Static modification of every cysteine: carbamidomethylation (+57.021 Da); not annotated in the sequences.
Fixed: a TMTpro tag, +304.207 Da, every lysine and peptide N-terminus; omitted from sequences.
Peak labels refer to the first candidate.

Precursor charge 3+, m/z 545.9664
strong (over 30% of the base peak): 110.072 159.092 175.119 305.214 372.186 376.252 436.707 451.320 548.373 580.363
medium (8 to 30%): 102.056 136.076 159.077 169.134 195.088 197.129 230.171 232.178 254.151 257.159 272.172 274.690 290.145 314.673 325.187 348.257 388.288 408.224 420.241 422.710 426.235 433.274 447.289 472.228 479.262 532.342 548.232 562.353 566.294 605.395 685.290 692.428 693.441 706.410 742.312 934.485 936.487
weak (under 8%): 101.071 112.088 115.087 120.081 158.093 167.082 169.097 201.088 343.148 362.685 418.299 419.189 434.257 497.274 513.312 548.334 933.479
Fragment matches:
* 451.320 = y(1) +K
* 580.363 = y(2) +E
* 693.441 = y(3) +I
* 376.252 = b(1) +A
* 513.312 = b(2) +H
* 257.159 = b(2)^2
* 314.673 = b(3)^2 +D
* 372.186 = b(4)^2 +D
* 436.707 = b(5)^2 +E
* 472.228 = b(6)^2 +A
* 562.353 = y(2)-18
* 348.257 = a(1)
* 102.056 = imm. E
* 110.072 = imm. H
* 305.214 = cleaved tag
Best hit: AHDDEAIEK - 0.99
PTMs: only the fixed ones
Mass error: +0.8 ppm
Share of listed intensity explained: 42%
Backbone bonds with an ion: 8 of 8
Protein match: DNA-directed RNA polymerase II subunit 4 (NRPB4, O48890)
Location: 118-126
Order not shown by the fragments: none

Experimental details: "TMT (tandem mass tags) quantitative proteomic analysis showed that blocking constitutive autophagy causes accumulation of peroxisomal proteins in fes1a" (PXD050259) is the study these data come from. Organism(s): Arabidopsis thaliana. Protein cleavage by trypsin. Spectra were recorded on Q Exactive HF using HCD fragmentation.